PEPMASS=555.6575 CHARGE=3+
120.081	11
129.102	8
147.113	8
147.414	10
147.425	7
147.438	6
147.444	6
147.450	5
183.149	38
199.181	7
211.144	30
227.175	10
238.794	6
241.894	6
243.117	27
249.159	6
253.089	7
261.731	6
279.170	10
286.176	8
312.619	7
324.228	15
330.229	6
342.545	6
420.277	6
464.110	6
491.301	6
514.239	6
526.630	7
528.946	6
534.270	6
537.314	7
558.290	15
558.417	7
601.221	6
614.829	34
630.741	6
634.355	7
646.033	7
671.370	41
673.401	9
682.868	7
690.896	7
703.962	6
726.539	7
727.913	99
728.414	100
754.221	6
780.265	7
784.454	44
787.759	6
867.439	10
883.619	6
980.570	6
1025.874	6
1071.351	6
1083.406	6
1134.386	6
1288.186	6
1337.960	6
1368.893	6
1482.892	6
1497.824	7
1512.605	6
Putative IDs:
1) PLLLLAYFSRLC(+57.02)AK (good, 90%)
Elemental formula: C79H129N19O18S; Neutral mass: 1663.951 Da; Stretches of unproven order: A6-A13
Annotation:
120.081,imm. F
129.102,y1-H2O
147.113,y1
183.149,a2
199.181,internal LL-CO
211.144,b2
227.175,internal LL
324.228,b3
558.290,y9^2
614.829,y10^2
671.370,y11^2
727.913,y12^2
728.414,y12^2 13C
784.454,y13^2

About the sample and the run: Experimental condition: run type: standard. The fragmentation method was HCD. Origin: chemical peptide synthesis.